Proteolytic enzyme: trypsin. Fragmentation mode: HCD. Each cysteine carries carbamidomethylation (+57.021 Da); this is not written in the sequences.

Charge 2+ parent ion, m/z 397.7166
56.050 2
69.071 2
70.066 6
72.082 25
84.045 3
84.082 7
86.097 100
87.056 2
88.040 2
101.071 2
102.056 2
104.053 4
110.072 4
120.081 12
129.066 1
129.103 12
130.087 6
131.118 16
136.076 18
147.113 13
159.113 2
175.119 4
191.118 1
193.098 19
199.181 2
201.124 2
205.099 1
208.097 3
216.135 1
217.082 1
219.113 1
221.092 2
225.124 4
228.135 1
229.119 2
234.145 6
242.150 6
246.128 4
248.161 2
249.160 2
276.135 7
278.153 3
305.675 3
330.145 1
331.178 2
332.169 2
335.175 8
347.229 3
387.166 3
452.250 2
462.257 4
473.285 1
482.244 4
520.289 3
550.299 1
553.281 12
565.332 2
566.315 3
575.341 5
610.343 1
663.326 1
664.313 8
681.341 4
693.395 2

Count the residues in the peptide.
The peptide has 7 residues.

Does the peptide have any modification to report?
No, none to report.

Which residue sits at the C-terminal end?
Lysine (K)

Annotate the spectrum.
* 147.113 = y1 +K
* 278.153 = y2 +M
* 335.175 = y3 +G
* 482.244 = y4 +F
* 553.281 = y5 +A
* 681.341 = y6 +Q
* 242.150 = b2 +LQ
* 129.103 = y1-H2O
* 130.087 = y1-NH3
* 664.313 = y6-NH3
* 225.124 = b2-NH3
* 191.118 = internal-AF-CO
* 205.099 = internal-FG
* 219.113 = internal-AF
* 276.135 = internal-AFG
* 84.045 = Q-NH3 immonium
* 84.082 = K-NH3 immonium
* 86.097 = L/I immonium
* 101.071 = Q immonium
* 104.053 = M immonium
* 120.081 = F immonium

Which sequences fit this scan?
LQAFGMK [0.99]

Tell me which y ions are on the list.
y1, y2, y3, y4, y5 and y6.